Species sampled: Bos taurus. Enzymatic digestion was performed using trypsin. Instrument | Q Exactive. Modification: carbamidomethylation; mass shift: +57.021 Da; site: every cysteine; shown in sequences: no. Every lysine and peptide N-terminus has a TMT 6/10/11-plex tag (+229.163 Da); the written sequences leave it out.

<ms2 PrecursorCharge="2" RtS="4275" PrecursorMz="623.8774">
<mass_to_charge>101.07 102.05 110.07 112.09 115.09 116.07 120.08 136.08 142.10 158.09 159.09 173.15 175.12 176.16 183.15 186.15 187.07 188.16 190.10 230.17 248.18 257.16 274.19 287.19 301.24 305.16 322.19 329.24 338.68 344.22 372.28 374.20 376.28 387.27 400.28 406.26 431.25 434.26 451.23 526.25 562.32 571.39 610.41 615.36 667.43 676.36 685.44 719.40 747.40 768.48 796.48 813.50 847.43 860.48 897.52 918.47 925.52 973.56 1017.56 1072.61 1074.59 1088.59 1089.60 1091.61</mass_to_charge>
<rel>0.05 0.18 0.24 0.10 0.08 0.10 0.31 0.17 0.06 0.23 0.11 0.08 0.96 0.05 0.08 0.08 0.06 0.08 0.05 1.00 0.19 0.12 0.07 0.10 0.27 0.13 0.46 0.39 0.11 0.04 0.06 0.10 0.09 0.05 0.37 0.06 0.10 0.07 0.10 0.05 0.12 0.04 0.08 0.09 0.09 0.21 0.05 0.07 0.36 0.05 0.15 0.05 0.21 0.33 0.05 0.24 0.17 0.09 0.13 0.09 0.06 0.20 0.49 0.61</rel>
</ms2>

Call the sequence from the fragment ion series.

The precursor m/z of 623.8774 at charge 2+ translates to a neutral mass of 1245.740 Da.

Stepping through the y ions from the C-terminus, beginning from water plus a proton (19.018):
y1 175.12: +156.10 = R
y2 274.19: +99.07 = V
y3 387.27: +113.08 = L/I
y5 571.39: +184.12 = a gap, perhaps A + L/I
y6 685.44: +114.05 = N
MH+ exceeds the last y ion by 561.31, corresponding to a gap of unknown composition

Start at 1.007 (a proton) and follow the b series from the N-terminus:
b1 287.19: +286.18 = G with the terminal +229.16
b2 434.26: +147.07 = F
b3 562.32: +128.06 = Q
b4 676.36: +114.04 = N
b5 747.40: +71.04 = A
b6 860.48: +113.08 = L/I
b7 973.56: +113.08 = L/I
Gap between the last b ion and the whole peptide (MH+, less water): 255.18 = a gap, perhaps R + V

We match the spectrum to GFQNALIVR, calculated mass 1245.740 Da. Caveat: nothing in these steps tells L from I.

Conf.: near certain
Peak identities: whole tag = 230.17, y1 = 175.12, b5 = 747.40, b6 = 860.48, imm. F = 120.08, y1-NH3 = 158.09, b4 = 676.36, b3 = 562.32, y2-NH3 = 257.16, b1 = 287.19, imm. R-NH3 = 112.09, precursor-NH3(2+) = 615.36, b7 = 973.56, y2 = 274.19, a5 = 719.40, b2 = 434.26, a2 = 406.26, imm. Q = 101.07, y3 = 387.27, y6 = 685.44, y5 = 571.39